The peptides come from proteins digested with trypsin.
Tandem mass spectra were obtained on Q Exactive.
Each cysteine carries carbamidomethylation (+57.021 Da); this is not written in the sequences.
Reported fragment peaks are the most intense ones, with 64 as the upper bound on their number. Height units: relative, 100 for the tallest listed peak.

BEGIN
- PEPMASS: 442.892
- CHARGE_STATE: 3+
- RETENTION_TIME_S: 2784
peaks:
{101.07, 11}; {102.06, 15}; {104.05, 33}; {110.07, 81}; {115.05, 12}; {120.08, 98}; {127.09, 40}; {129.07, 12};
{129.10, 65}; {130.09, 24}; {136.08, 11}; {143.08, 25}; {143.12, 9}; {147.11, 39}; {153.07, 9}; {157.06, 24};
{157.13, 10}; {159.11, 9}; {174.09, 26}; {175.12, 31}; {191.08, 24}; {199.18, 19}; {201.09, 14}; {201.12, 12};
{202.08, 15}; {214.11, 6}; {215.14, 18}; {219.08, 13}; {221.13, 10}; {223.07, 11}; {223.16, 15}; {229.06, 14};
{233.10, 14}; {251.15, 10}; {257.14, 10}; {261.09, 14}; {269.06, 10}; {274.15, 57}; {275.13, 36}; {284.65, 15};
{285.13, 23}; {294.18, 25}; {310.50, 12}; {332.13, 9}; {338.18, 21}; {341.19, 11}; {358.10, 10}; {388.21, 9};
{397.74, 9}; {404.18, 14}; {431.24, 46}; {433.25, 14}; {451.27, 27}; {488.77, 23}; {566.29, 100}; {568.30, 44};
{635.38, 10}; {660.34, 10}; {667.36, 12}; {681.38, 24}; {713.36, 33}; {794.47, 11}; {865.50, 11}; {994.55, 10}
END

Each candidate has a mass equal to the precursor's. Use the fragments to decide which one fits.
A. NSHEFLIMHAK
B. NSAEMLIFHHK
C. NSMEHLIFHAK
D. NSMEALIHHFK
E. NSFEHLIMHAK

Candidate D.

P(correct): 99%
Ions assigned: y1 at 147.11, y2 at 294.18, y3 at 431.24, y4 at 568.30, y4++ at 284.65, y5 at 681.38, y5++ at 341.19, y6 at 794.47, y6++ at 397.74, y7 at 865.50, y7++ at 433.25, y8 at 994.55, b2 at 202.08, y1-H2O at 129.10, y1-NH3 at 130.09, y8-H2O++ at 488.77, a2 at 174.09, int MEA at 332.13, int IHH at 388.21, immonium E at 102.06, immonium M at 104.05, immonium H at 110.07, immonium F at 120.08